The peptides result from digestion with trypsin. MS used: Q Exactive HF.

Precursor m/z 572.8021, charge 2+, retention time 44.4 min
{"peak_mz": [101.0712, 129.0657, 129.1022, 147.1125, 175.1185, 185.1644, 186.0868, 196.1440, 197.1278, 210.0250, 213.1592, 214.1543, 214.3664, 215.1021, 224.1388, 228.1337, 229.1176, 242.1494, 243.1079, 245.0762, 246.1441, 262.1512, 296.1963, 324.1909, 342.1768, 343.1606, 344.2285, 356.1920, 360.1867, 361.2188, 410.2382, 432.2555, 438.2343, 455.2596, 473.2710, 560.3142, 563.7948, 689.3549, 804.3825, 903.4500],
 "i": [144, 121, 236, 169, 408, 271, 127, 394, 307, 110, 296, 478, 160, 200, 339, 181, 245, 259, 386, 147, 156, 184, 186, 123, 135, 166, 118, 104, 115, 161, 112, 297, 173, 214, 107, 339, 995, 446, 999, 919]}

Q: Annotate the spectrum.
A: 101.07 [a1], 175.12 [y1], 185.16 [LV-CO internal], 213.16 [LV internal], 214.15 [a2], 215.10 [VD internal], 224.14 [b2-H2O], 242.15 [b2], 245.08 [DE internal], 262.15 [y2], 324.19 [b3-NH3], 361.22 [y3], 432.26 [y4], 438.23 [b4-H2O], 560.31 [y5], 563.79 [precursor-H2O++], 689.35 [y6], 804.38 [y7], 903.45 [y8]

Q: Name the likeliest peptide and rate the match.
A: QLVDEQAVSR, probability 0.99

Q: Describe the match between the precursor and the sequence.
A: Against the calculated m/z of 572.8015, the error is +1.1 ppm.

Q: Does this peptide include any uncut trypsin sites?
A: There are none.